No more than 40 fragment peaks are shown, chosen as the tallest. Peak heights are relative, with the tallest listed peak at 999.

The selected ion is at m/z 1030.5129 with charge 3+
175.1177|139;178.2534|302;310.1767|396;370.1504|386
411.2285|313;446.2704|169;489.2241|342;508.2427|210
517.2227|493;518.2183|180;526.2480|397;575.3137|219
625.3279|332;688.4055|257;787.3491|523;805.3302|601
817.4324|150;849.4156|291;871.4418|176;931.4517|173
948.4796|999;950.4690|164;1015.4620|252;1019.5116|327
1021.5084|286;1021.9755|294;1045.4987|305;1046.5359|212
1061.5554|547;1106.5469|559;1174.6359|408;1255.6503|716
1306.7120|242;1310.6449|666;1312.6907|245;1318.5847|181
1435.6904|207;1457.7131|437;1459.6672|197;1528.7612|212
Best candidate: ASHPELDVVLIQGDSAFGFSAMEIETAVR
Assignment confidence: high
Mods: none
Formula: C136H213N35O45S
Calculated mass: 3088.5176 Da
Error: -0.2 ppm
Share of listed intensity explained: 41%
Neutral mass: 3088.517 Da
Order not fixed by the main ion series: A1-V8, Q12-S15, G18-F19, A21-M22, T26-V28
Matched peaks:
* 948.4796 = b9
* 1310.6449 = y12
* 1106.5469 = y10
* 1061.5554 = b10
* 1457.7131 = y13
* 1174.6359 = b11
* 1019.5116 = y9
* 849.4156 = b8
* 688.4055 = y6
* 575.3137 = y5
* 1528.7612 = y14
* 931.4517 = y8-17
* 446.2704 = y4
* 817.4324 = y7
* 175.1177 = y1

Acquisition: The peptides result from digestion with trypsin. The fragmentation method was HCD.